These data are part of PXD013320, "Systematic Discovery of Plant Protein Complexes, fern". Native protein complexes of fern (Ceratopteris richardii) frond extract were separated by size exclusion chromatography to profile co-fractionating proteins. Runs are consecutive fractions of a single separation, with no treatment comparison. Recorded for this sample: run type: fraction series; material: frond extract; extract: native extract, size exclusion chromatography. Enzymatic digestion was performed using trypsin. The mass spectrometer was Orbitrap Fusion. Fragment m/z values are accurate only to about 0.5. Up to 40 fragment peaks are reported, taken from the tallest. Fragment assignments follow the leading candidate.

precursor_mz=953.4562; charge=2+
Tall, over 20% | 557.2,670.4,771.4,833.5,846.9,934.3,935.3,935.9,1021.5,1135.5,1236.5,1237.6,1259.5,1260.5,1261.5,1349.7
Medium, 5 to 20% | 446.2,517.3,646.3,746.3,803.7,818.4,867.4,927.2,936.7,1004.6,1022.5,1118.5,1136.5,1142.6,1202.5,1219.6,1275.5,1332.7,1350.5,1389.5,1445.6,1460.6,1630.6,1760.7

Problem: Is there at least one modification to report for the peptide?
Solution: No modifications to list.

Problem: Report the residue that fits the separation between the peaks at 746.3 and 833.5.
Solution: Peak-to-peak difference 87.2; matches serine (S), residue mass 87.0.

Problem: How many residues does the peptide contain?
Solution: The peptide is 19 residues long.

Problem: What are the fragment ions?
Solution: y12 (1236.5); y11 (1135.5); y10 (1021.5); y9 (934.3); b8 (771.4); y12 isotope (1237.6); b6 (557.2); y8 (833.5); b7 (670.4); y13 (1349.7); b15 (1460.6); y11 isotope (1136.5); y4 (446.2); y13-NH3 (1332.7); y10 isotope (1022.5); y5 (517.3); y11-NH3 (1118.5); b14 (1389.5); y13 isotope (1350.5); y7 (746.3); b12-H2O (1142.6); y12-NH3 (1219.6); b17 (1630.6); b9-H2O (867.4); b13 (1275.5)

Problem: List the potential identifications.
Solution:
- DAVEAALTNSTSDNAGLEK (0.99)

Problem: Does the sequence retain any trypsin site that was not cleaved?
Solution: No missed cleavages.

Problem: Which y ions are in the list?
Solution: y4, y5, y7, y8, y9, y10, y11, y12 and y13.